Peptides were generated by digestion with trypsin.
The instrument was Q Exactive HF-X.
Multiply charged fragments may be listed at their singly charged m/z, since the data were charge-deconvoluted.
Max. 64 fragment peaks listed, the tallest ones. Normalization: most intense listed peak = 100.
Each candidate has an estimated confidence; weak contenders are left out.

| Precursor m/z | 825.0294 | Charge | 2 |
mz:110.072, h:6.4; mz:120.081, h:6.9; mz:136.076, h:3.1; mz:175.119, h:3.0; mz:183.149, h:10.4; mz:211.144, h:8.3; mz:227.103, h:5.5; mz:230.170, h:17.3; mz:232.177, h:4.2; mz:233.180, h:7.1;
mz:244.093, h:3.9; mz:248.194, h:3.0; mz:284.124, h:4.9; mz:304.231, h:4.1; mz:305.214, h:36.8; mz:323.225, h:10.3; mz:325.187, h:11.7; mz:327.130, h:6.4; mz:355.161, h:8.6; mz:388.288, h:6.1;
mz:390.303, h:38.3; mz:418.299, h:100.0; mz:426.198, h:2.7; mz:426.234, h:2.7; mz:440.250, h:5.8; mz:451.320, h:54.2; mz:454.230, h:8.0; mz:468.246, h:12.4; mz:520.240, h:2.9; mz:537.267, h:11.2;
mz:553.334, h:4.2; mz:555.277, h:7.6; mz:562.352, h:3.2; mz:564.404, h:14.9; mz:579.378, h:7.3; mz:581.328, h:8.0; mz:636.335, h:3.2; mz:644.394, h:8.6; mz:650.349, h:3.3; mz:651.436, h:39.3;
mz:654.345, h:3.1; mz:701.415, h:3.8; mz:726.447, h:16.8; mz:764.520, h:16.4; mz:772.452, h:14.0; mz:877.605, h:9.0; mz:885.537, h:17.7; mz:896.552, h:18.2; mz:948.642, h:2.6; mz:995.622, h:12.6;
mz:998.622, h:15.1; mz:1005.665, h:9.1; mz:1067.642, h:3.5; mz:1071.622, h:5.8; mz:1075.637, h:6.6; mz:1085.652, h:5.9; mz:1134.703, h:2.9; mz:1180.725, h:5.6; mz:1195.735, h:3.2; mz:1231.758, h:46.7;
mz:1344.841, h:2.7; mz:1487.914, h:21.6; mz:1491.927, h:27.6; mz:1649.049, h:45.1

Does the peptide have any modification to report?
The answer is yes: a TMTpro tag on the N-terminus and a TMTpro tag on K10.

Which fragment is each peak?
451.32: y1
564.40: y2
651.44: y3
764.52: y4
877.61: y5
948.64: y6
1005.67: y7
1134.70: y8
1231.76: y9
418.30: b1
644.39: b3
701.42: b4
772.45: b5
885.54: b6
998.62: b7
1085.65: b8
1067.64: b8-H2O
1180.73: b9-H2O
390.30: a1
1649.05: parent
227.10: internal PE
284.12: internal PEG
355.16: internal PEGA
468.25: internal PEGAL
581.33: internal PEGALI
305.21: whole tag

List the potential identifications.
[TMTpro]-LPEGALISIK[TMTpro]
Confidence: firm

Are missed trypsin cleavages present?
No site was missed.

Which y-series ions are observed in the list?
y1, y2, y3, y4, y5, y6, y7, y8 and y9.

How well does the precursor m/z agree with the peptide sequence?
m/z calculated: 825.0283. Resulting error: +1.3 ppm.